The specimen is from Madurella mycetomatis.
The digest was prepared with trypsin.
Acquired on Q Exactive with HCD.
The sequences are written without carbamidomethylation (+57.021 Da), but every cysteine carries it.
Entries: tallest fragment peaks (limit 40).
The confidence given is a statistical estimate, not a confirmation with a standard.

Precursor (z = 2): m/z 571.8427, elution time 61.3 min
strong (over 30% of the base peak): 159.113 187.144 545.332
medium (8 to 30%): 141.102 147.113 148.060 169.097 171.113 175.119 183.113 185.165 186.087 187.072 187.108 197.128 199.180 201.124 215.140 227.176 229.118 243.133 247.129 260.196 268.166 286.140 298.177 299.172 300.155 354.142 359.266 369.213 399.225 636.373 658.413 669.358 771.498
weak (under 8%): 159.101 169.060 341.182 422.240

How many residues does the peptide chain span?
It contains 11 residues.

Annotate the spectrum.
147.113: y1, 260.196: y2, 359.266: y3, 545.332: y5, 658.413: y6, 771.498: y7, 187.108: b2, 169.097: b2-H2O, 159.113: a2, 286.140: int GEV, 299.172: int GQI, 300.155: int IGE, 399.225: int IGEV

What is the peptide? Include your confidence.
SVGQIIGEVLK (confidence 99%)

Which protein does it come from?
AAA+ ATPase domain-containing protein (MMYC01_206304, A0A175VXN5), residues 460 to 470.

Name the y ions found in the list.
y1, y2, y3, y5, y6 and y7.

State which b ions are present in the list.
b2.